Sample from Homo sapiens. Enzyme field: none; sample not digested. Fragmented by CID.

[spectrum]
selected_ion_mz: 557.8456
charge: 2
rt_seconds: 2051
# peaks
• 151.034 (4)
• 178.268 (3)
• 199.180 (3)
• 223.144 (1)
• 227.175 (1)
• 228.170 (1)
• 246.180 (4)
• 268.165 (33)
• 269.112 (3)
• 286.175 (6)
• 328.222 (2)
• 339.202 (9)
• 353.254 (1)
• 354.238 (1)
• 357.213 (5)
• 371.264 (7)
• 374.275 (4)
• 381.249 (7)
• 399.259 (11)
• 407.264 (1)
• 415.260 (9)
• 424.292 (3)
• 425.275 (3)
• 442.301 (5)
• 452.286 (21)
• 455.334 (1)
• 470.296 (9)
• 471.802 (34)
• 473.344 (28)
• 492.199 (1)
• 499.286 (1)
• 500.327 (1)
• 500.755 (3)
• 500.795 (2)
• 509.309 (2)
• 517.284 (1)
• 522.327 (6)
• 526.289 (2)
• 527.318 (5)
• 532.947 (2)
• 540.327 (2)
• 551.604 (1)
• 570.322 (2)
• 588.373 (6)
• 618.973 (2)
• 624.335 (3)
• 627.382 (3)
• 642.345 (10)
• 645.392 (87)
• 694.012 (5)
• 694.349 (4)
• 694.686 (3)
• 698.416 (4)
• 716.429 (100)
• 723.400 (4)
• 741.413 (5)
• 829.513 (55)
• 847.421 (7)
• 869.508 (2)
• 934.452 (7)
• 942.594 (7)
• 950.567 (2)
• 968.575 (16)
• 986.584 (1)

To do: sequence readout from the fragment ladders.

Neutral precursor mass: 1113.677 Da, from m/z 557.8456 at charge 2+.

The y series is read from the C-terminus and starts from water plus a proton (19.018):
y2 246.180: +227.162 = possibly K + V (order not shown)
y3 374.275: +128.095 = K
y4 473.344: +99.069 = V
y5 588.373: +115.029 = D
y6 645.392: +57.019 = G
y7 716.429: +71.037 = A
y8 829.513: +113.084 = L/I
y9 942.594: +113.081 = L/I
End of the y ladder to MH+: 172.09 = possibly A + T (order not shown)

b ladder (N-terminus first), start = proton (1.007):
b(n) 286.175: +285.168 = possibly V + W (order not shown)
b(n) 399.259: +113.084 = L/I
b(n) 470.296: +71.037 = A
b(n) 527.318: +57.022 = G
b(n) 642.345: +115.027 = D
b(n) 741.413: +99.068 = V
b(n) 869.508: +128.095 = K
b(n) 968.575: +99.067 = V
(MH+ - H2O) less the final b ion: 128.10 = K

Combined: {172.09}LLAGDVKVK. These steps give only the mass of each gap. L = Leu or Ile.

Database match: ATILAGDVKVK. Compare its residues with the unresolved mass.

- AT: calculated 172.085, observed 172.09
Calculated mass 1113.676 Da; observed 1113.677 Da.

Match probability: 0.99
Identified fragments: 199.18 -> internal IL-CO; 227.18 -> internal IL; 228.17 -> y2-H2O+; 246.18 -> y2+; 268.17 -> b3-H2O+; 286.18 -> b3+; 328.22 -> internal TIL; 371.26 -> a4+; 374.28 -> y3+; 381.25 -> b4-H2O+; 399.26 -> b4+; 415.26 -> y8++; 442.30 -> a5+; 452.29 -> b5-H2O+; 455.33 -> y4-H2O+; 470.30 -> b5+; 471.80 -> y9++; 473.34 -> y4+; 509.31 -> b6-H2O+; 522.33 -> y10++; 527.32 -> b6+; 588.37 -> y5+; 624.34 -> b7-H2O+; 627.38 -> y6-H2O+; 642.35 -> b7+; 645.39 -> y6+; 698.42 -> y7-H2O+; 716.43 -> y7+; 723.40 -> b8-H2O+; 741.41 -> b8+; 829.51 -> y8+; 869.51 -> b9+; 942.59 -> y9+; 950.57 -> b10-H2O+; 968.58 -> b10+